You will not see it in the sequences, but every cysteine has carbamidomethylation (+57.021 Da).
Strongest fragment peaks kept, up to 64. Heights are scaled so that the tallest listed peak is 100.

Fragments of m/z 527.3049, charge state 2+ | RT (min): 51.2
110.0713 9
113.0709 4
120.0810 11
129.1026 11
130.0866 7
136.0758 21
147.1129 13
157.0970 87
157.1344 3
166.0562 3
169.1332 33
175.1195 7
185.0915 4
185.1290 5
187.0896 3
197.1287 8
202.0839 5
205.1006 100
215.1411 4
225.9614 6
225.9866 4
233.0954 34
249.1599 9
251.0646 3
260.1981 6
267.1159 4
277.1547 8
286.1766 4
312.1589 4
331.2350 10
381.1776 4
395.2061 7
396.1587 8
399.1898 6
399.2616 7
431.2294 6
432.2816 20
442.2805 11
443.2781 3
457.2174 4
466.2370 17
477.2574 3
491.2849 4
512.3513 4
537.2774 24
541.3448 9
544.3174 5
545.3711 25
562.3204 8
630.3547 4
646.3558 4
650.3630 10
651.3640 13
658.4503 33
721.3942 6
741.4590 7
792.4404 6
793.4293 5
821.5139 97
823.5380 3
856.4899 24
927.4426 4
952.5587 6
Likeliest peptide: TMYLITALK
How sure: very high, 99%
Modified residues: none; Formula: C49H84N10O13S; Calculated mass: 1052.5940 Da; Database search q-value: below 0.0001; Residues whose order the peaks leave open: none
Fragment annotation: y1-H2O = 129.1026 | y1-NH3 = 130.0866 | imm(Y) = 136.0758 | y1 = 147.1129 | internal AL-CO = 157.1344 | internal AL = 185.1290 | internal IT-H2O = 197.1287 | a2 = 205.1006 | internal IT = 215.1411 | b2 = 233.0954 | internal YL-CO = 249.1599 | y2 = 260.1981 | internal YL = 277.1547 | internal ITA = 286.1766 | y3 = 331.2350 | b3 = 396.1587 | internal LITA = 399.2616 | y4 = 432.2816 | internal YLIT = 491.2849 | y5 = 545.3711 | y6 = 658.4503 | y7 = 821.5139 | y8 = 952.5587

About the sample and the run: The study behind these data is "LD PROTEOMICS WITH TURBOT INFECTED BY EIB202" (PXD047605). Biological source: Scophthalmus maximus. Sample conditions: material: liver lipid droplets; time: 48 hours post-injection; treatment: PBS injection (control). The digesting enzyme was trypsin. How were the spectra acquired? On Q Exactive HF, using HCD.